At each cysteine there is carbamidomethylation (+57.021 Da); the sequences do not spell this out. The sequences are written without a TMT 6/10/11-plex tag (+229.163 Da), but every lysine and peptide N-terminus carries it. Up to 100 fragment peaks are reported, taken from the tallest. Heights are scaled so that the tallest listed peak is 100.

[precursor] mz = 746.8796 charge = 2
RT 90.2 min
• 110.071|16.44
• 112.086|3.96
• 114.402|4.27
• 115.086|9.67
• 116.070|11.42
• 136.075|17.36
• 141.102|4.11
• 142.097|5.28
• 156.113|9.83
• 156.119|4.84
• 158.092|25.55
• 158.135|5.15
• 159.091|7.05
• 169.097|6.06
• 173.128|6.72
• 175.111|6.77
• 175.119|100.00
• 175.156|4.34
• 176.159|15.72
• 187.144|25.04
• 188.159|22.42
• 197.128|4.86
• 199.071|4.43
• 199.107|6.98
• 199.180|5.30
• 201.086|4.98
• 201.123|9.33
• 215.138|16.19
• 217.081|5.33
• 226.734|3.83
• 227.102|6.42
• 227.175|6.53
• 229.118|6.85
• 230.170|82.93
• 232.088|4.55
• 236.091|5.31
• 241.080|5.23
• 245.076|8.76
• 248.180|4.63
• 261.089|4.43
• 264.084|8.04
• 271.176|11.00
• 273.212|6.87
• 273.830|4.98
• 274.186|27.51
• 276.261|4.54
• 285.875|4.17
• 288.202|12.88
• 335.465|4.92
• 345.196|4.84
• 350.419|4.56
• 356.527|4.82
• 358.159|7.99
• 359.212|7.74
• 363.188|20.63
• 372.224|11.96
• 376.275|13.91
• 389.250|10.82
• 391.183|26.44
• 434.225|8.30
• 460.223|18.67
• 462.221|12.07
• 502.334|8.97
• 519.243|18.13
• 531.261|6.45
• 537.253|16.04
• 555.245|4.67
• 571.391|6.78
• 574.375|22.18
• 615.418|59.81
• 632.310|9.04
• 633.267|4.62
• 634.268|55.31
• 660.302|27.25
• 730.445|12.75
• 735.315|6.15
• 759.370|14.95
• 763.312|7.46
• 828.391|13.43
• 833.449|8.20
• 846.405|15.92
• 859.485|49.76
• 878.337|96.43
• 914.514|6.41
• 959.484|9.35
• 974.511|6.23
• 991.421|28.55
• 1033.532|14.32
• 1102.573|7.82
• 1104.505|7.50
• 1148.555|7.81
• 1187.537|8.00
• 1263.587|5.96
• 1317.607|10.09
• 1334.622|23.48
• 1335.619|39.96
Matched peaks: {"Imm-R-NH3": 112.086, "y1-NH3": 158.092, "y1": 175.119, "cleaved tag": 230.170, "y2": 274.186, "b1": 345.196, "b2": 460.223, "b3": 531.261, "a4": 632.310, "b4": 660.302, "b5": 759.370, "b6-H2O": 828.391, "y7": 833.449, "b6": 846.405, "b7": 959.484, "y9": 1033.532, "y10": 1148.555}
Best candidate: DDAEVSLMEVR (confidence 0.99)
Modified residues: only the fixed ones; Theoretical neutral mass: 1491.7442 Da; Mass error: +0.3 ppm; Explained intensity: 28%; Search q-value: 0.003; From protein: FACT complex subunit SSRP1 (SSRP1, Q08945); Protein positions: 154-164; Organism: Homo sapiens; Peptide ends: one end was not made by the enzyme; Order taken from the database: M8-E9

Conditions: The material is from Homo sapiens. Cells treated with JPH203 for 1 day; proteins digested, TMT-labelled, phosphopeptides enriched by immobilized metal affinity chromatography (IMAC) or whole proteome analysed; fractionated; LC-MS/MS on Q Exactive with MS2-based TMT quantitation. Conditions of this sample: strain: KKU-100; material: biliary tract cancer cells; extract: whole proteome. Protease for the digest: trypsin. Instrument of acquisition: Q Exactive.